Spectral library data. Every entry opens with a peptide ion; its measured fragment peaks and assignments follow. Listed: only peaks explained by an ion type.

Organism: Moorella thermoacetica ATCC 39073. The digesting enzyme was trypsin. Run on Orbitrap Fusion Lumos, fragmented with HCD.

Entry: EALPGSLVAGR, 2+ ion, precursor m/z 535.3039
	158.09,"8" = y1-NH3
	173.09,"9" = a2
	175.12,"79" = y1
	183.08,"10" = b2-H2O
	201.09,"30" = b2
	286.15,"8" = y3-NH3
	303.18,"41" = y3
	378.72,"49" = y8^2
	402.25,"8" = y4
	435.27,"11" = y9^2
	602.36,"8" = y6
	659.38,"21" = y7
	756.44,"100" = y8
Match confidence: high

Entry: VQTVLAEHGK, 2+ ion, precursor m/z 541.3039
	110.07,"18" = imm. H
	129.10,"23" = y1-H2O
	130.09,"5" = y1-NH3
	147.11,"12" = y1
	173.13,"9" = int. TV-CO
	183.11,"5" = int. TV-H2O
	195.09,"7" = int. HG
	200.14,"5" = a2
	201.12,"8" = int. TV
	204.13,"14" = y2
	211.11,"25" = b2-NH3
	212.10,"4" = int. QT-H2O
	228.13,"48" = b2
	230.11,"5" = int. QT
	311.17,"18" = b3-H2O
	312.16,"4" = b3-NH3
	323.18,"4" = y3-H2O
	329.18,"16" = b3
	341.19,"42" = y3
	377.22,"4" = y7^2
	410.24,"4" = b4-H2O
	452.23,"7" = y4-H2O
	470.24,"15" = y4
	482.77,"17" = y9-H2O^2
	636.34,"6" = y6-H2O
	654.36,"50" = y6
	753.43,"31" = y7
	836.46,"10" = y8-H2O
	854.47,"100" = y8
	965.51,"9" = y9-NH3
Match confidence: high

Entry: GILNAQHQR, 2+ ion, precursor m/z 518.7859
	110.07,"69" = imm. H
	143.12,"71" = a2
	158.09,"18" = y1-NH3
	171.11,"21" = b2
	175.12,"100" = y1
	303.18,"19" = y2
	377.19,"17" = y6^2
	425.22,"10" = y7-NH3^2
	433.73,"26" = y7^2
	440.24,"30" = y3
	568.30,"30" = y4
	639.33,"47" = y5
	736.35,"17" = y6-NH3
	753.38,"95" = y6
	849.43,"16" = y7-NH3
	866.46,"64" = y7
Match confidence: high

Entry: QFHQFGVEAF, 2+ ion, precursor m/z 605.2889
	110.07,"21" = imm. H
	120.08,"57" = imm. F
	166.09,"100" = y1
	237.12,"41" = y2
	364.17,"13" = b6-H2O^2
	413.19,"21" = b3
	478.23,"12" = b8-H2O^2
	524.22,"20" = b4-NH3
	541.25,"15" = b4
	671.30,"16" = b5-NH3
	688.31,"15" = b5
	727.33,"13" = b6-H2O
	728.31,"32" = b6-NH3
	745.34,"37" = b6
	816.42,"16" = a7
	827.39,"23" = b7-NH3
	844.41,"33" = b7
	955.44,"12" = b8-H2O
	956.43,"18" = b8-NH3
	973.45,"31" = b8
Match confidence: high